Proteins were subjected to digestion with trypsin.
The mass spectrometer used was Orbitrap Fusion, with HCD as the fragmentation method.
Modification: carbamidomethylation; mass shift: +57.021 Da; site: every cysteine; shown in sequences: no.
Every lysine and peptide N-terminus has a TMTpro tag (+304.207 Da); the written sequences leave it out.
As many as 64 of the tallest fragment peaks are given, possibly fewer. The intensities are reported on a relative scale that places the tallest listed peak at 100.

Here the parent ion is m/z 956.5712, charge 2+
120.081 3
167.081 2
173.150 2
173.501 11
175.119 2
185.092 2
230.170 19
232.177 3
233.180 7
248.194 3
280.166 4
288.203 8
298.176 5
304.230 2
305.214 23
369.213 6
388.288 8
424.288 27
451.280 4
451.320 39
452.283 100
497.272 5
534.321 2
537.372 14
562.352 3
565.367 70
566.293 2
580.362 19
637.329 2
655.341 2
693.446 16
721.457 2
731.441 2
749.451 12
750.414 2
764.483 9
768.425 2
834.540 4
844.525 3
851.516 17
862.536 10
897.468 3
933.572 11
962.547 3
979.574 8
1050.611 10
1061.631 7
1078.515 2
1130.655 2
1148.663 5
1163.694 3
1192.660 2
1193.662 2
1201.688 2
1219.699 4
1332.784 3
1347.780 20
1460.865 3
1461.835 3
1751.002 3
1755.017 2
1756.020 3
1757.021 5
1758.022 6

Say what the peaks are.
- 451.320: y1
- 580.362: y2
- 693.446: y3
- 764.483: y4
- 851.516: y5
- 979.574: y6
- 1050.611: y7
- 1163.694: y8
- 1347.780: y10
- 1460.865: y11
- 452.283: b1
- 565.367: b2
- 749.451: b4
- 862.536: b5
- 933.572: b6
- 1061.631: b7
- 1148.663: b8
- 1219.699: b9
- 1332.784: b10
- 1461.835: b11
- 562.352: y2-H2O
- 962.547: y6-NH3
- 731.441: b4-H2O
- 844.525: b5-H2O
- 1130.655: b8-H2O
- 1201.688: b9-H2O
- 424.288: a1
- 537.372: a2
- 721.457: a4
- 834.540: a5
- 167.081: internal PS-H2O
- 185.092: internal PS
- 280.166: internal LPS-H2O
- 298.176: internal LPS
- 369.213: internal PSLA
- 497.272: internal PSLAQ
- 120.081: F immonium
- 305.214: whole tag

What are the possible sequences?
FLPSLAQSALEK (0.99)

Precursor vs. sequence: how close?
The mass error is -2.5 ppm, as the calculated m/z is 956.5736.

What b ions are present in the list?
b1, b2, b4, b5, b6, b7, b8, b9, b10 and b11.

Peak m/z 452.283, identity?
Peak m/z 452.283 -> b1: the first residue (F), charge 1+.